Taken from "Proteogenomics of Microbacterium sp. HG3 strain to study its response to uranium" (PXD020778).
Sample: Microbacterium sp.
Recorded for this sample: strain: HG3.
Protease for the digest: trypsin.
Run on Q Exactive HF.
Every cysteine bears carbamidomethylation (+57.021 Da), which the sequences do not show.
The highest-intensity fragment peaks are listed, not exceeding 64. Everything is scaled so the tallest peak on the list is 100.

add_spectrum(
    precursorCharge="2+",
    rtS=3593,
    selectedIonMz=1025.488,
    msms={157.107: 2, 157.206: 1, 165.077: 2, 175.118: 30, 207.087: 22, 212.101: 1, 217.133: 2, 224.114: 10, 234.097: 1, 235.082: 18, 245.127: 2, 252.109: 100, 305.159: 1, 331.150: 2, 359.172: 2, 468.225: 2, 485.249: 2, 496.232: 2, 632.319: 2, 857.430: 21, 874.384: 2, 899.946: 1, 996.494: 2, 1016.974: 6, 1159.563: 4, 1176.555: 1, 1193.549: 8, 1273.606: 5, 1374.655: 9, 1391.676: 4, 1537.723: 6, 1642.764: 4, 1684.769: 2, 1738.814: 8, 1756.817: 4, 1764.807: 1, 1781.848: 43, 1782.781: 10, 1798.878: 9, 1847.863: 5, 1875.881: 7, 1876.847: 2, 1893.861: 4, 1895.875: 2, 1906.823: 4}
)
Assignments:
175.118 y1
485.249 y3
632.319 y4
857.430 y6
1391.676 y10
1798.878 y13
899.946 y13 2+
252.109 b2
496.232 b4
874.384 b7
1193.549 b9
1875.881 b14
157.107 y1-H2O
305.159 y2-NH3
468.225 y3-NH3
996.494 y7-NH3
1159.563 y8-NH3
1273.606 y9-NH3
1374.655 y10-NH3
1537.723 y11-NH3
1684.769 y12-NH3
1781.848 y13-NH3
1895.875 y14-NH3
234.097 b2-H2O
235.082 b2-NH3
331.150 b3-H2O
224.114 a2
1847.863 a14
1016.974 p-NH3 2+
212.101 int. NP
217.133 int. PF-CO
245.127 int. PF
359.172 int. NPF
Rank 1: HNPFYTNYRPQFYFR
Assignment confidence: 99%
Calculated mass: 2048.9646 Da; Share of listed intensity explained: 83%; Neutral mass: 2048.961 Da; Residues whose order the peaks leave open: H1-N2, P3-F4, T6-N7, Y8-R9, P10-Q11, Y13-F14